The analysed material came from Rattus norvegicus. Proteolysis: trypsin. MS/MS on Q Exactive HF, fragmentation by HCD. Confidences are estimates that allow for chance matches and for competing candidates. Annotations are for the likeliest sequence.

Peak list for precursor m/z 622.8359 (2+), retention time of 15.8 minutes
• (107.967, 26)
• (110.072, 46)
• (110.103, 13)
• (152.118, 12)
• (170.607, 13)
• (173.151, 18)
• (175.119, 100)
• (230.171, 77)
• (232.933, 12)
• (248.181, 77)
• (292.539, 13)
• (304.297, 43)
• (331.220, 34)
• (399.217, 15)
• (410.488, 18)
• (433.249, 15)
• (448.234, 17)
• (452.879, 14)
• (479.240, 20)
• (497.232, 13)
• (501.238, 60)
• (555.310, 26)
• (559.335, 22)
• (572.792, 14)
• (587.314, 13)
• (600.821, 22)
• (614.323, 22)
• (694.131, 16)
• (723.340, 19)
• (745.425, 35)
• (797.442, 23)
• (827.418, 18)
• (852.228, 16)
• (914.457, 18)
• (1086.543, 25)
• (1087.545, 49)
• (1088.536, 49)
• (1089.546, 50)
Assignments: 175.119 (y1 +R); 448.234 (y3 +C(cam)I); 827.418 (y6 +HLE); 914.457 (y7 +S); 331.220 (b1 +(tmt)-T); 555.310 (b3 +SH); 797.442 (b5 +LE); 399.217 (b5^2); 479.240 (b6^2 +C(cam)); 614.323 (parent-17^2); 110.072 (imm(H)); 230.171 (whole tag)
Putative peptide: (tmt)-TSHLEC(cam)IR [98%]
Modifications: a TMT 6/10/11-plex tag on the N-terminus and carbamidomethylation on C6
Monoisotopic mass: 1243.6546 Da
Mass error: +2.1 ppm
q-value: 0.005
Observed mass: 1243.657 Da
Stretches of unproven order: L4-E5